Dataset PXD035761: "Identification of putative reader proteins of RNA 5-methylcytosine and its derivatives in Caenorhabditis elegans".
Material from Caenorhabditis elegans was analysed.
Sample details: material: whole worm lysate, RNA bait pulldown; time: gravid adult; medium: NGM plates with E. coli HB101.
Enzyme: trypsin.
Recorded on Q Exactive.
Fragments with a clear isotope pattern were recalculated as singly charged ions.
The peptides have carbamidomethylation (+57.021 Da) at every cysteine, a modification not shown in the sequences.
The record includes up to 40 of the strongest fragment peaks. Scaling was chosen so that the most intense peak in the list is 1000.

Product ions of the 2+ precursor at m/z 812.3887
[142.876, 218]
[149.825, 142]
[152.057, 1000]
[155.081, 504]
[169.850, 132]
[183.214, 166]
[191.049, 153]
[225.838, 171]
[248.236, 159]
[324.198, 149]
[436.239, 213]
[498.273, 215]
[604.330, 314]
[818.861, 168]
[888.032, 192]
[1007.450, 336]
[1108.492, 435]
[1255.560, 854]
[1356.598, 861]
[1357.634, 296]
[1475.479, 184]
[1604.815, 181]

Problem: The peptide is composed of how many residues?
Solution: The peptide has 15 residues.

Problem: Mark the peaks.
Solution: y12+ 1356.598, y11+ 1255.560, b2+ 155.081, y10+ 1108.492, y9+ 1007.450, y6+ 604.330, b5-H2O+ 498.273, y4+ 436.239

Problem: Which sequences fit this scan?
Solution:
#1 GPLTFTCENPASTTK	secure, 99%

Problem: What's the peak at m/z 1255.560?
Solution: m/z 1255.560: y11+, the last 11 residues (FTCENPASTTK), charge 1+.

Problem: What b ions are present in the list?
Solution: b2.

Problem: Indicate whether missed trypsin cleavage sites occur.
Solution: None present.